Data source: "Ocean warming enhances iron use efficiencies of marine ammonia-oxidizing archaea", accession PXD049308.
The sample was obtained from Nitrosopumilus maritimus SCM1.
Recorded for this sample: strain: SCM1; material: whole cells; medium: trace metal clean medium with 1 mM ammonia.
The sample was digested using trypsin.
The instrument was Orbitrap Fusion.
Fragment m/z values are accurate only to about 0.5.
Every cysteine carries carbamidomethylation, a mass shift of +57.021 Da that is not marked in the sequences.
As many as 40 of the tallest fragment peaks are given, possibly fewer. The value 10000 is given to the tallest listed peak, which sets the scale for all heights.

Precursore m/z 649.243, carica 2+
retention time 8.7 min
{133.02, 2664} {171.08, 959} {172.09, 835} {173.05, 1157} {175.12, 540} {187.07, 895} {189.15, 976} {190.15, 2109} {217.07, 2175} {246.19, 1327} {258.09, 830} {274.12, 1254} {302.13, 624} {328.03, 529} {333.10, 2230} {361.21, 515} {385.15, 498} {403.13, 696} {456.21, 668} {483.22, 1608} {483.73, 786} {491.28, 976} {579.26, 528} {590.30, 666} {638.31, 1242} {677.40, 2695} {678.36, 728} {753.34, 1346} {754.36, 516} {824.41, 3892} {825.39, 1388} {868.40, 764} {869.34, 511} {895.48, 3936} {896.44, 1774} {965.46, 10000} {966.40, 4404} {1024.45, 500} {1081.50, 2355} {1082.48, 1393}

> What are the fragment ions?
  175.12 y1+ +R
  491.28 y5+
  638.31 y6+ +F
  753.34 y7+ +D
  868.40 y8+ +D
  965.46 y9+ +P
  483.22 y9++
  173.05 b2+ +DG
  333.10 b3+ +C
  754.36 y7+ M+1
  869.34 y8+ M+1
  966.40 y9+ M+1

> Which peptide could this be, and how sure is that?
DGCPDDFGSGDR
Estimated probability: 99%
Not ruled out: none in contention

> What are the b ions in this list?
b2 and b3.

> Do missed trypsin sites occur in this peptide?
Zero missed sites.

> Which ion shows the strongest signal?
For m/z 965.46, the assignment is y9+: the last 9 residues (PDDFGSGDR), charge 1+.

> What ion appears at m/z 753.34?
m/z 753.34: y7+, the last 7 residues (DFGSGDR), charge 1+.